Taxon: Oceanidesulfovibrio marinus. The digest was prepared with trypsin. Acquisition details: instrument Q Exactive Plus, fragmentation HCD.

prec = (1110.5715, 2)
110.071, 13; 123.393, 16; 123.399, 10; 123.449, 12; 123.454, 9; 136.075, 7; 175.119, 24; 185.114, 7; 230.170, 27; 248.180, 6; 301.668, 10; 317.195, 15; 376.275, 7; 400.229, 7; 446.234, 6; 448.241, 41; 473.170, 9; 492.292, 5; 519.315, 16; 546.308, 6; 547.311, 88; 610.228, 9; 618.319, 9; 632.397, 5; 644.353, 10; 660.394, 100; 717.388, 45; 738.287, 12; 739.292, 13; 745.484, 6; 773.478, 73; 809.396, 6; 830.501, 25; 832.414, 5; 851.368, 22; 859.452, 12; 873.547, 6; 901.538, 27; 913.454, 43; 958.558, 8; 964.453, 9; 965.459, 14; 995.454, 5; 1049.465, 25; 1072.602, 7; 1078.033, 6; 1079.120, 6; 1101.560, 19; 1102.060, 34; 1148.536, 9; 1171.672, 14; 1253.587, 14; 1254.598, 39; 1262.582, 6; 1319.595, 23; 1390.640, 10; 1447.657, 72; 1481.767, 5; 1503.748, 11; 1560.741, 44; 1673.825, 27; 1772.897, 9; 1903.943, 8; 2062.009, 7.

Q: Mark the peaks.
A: 175.12 [y1 +R], 317.20 [y3 +AA], 446.23 [y4 +E], 618.32 [y6 +AT], 717.39 [y7 +V], 832.41 [y8 +D], 1049.47 [y10 +GC[Carbamidomethyl]], 1148.54 [y11 +V], 1262.58 [y12 +N], 1319.60 [y13 +G], 1390.64 [y14 +A], 1447.66 [y15 +G], 1560.74 [y16 +I], 1772.90 [y18 +VI], 448.24 [b2 +[TMT6plex]-SM], 547.31 [b3 +V], 660.39 [b4 +I], 773.48 [b5 +I], 830.50 [b6 +G], 901.54 [b7 +A], 958.56 [b8 +G], 1072.60 [b9 +N], 1171.67 [b10 +V], 1503.75 [b13 +GC[Carbamidomethyl]D], 1903.94 [b17], 519.32 [a3], 632.40 [a4], 745.48 [a5], 873.55 [a7], 1101.56 [parent-H2O²⁺], 1102.06 [parent-NH3²⁺], 230.17 [tag ion]

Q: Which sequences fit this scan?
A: [TMT6plex]-SMVIIGAGNVGC[Carbamidomethyl]DVATEAAR (0.99)

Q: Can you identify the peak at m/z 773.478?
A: The signal at m/z 773.478 is annotated b5: the first 5 residues (SMVII), charge 1+.

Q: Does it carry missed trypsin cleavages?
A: Zero missed sites.